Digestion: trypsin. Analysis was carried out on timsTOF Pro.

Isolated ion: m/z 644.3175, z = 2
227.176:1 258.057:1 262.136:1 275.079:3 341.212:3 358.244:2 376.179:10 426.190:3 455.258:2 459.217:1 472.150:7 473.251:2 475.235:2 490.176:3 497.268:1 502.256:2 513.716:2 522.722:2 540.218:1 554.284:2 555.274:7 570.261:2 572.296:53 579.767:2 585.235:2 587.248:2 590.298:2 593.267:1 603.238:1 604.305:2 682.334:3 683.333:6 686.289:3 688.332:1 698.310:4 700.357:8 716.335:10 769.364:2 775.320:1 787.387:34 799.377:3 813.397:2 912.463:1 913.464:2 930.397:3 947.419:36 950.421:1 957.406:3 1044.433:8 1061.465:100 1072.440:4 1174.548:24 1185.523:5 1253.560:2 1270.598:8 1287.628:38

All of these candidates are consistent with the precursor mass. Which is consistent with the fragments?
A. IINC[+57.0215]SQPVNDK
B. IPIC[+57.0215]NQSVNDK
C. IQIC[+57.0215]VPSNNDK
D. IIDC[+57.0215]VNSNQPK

Choose A, IINC[+57.0215]SQPVNDK. Count of matched b and y ions: 13 for A, 5 for B, 4 for C and 3 for D.

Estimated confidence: 0.99
Assignments: [(227.176, "b2+"), (262.136, "y2+"), (275.079, "internal NC[+57.0215]"), (341.212, "b3+"), (376.179, "y3+"), (522.722, "y9-NH3++"), (554.284, "y5-H2O+"), (555.274, "y5-NH3+"), (570.261, "b5-H2O+"), (572.296, "y5+"), (682.334, "y6-H2O+"), (683.333, "y6-NH3+"), (700.357, "y6+"), (716.335, "b6+"), (769.364, "y7-H2O+"), (787.387, "y7+"), (813.397, "b7+"), (912.463, "b8+"), (930.397, "y8-NH3+"), (947.419, "y8+"), (1044.433, "y9-NH3+"), (1061.465, "y9+"), (1174.548, "y10+"), (1287.628, "precursor+")]